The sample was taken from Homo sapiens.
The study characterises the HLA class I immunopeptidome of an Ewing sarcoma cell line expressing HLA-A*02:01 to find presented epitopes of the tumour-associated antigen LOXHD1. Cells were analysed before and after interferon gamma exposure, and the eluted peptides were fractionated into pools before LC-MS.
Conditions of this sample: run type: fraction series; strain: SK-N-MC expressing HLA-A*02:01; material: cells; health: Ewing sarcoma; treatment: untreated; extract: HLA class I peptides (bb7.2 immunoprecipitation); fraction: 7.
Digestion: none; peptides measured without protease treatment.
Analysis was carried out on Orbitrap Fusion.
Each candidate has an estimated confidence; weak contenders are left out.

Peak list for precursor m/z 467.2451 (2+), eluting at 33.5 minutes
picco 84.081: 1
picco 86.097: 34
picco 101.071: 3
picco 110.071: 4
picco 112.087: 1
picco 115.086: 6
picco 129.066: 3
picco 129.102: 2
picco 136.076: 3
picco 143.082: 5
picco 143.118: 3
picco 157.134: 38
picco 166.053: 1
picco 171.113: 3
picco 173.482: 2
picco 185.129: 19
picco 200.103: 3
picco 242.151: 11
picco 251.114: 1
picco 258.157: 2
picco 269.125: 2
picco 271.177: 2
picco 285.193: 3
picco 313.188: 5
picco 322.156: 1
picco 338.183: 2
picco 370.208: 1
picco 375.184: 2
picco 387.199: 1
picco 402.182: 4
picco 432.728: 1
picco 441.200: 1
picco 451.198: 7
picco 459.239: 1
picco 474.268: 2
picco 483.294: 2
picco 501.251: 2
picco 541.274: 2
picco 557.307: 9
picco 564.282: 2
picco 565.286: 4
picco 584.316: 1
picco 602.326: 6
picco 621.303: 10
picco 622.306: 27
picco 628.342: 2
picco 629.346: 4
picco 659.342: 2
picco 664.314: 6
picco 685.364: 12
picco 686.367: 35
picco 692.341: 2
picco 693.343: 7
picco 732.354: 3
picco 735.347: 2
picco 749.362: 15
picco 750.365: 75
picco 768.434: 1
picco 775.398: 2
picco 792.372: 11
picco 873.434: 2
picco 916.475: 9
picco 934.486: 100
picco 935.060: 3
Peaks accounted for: 166.053 -> y1; 322.156 -> y2; 451.198 -> y3; 564.282 -> y4; 621.303 -> y5; 692.341 -> y6; 749.362 -> y7; 375.184 -> y7++; 185.129 -> b2; 242.151 -> b3; 313.188 -> b4; 370.208 -> b5; 483.294 -> b6; 768.434 -> b8; 258.157 -> y2-CH4SO; 387.199 -> y3-CH4SO; 557.307 -> y5-CH4SO; 628.342 -> y6-CH4SO; 685.364 -> y7-CH4SO; 157.134 -> a2; 285.193 -> a4; 86.097 -> imm. L/I; 112.087 -> imm. R-NH3
Likeliest peptide: ALGAGIERM(ox)
Confidence in the match: confident, 99%
Modifications: oxidation on M9 | Calculated monoisotopic mass: 932.4750 Da | Mass error: +0.7 ppm | Intensity explained: 34% | Bonds covered: 7 of 8 | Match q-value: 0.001 | Species: Homo sapiens | Stretches of unproven order: A1-L2
Likely co-fragmented peptide: AAGAYVHM(ox)V, 2+, precursor 467.73. Ions: 143.082 -> b2; 200.103 -> b3; 402.182 -> y3; 501.251 -> y4; 664.314 -> y5; 735.347 -> y6; 792.372 -> y7